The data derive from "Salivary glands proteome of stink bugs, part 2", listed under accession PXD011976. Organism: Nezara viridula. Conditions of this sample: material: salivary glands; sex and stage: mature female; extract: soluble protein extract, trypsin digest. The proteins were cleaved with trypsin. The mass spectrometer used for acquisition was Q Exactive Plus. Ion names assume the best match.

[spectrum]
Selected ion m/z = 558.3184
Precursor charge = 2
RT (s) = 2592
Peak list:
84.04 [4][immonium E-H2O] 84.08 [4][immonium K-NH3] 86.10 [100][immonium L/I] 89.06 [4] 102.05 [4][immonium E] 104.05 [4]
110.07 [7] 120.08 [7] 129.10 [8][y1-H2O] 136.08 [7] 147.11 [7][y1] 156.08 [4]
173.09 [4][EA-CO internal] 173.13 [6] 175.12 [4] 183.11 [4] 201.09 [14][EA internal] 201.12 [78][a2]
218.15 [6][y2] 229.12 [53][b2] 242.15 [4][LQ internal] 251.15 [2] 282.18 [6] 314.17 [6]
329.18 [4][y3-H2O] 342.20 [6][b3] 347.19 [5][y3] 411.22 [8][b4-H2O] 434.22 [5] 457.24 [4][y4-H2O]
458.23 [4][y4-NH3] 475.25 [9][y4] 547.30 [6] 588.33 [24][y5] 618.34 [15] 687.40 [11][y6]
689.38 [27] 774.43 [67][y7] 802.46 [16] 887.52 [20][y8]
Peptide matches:
  DLISVLQEAK: 0.99
Calculated mass: 1114.6234 Da; Error: -1.0 ppm; Backbone bonds with an ion: 8 of 9; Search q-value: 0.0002; Residues whose order the peaks leave open: D1-L2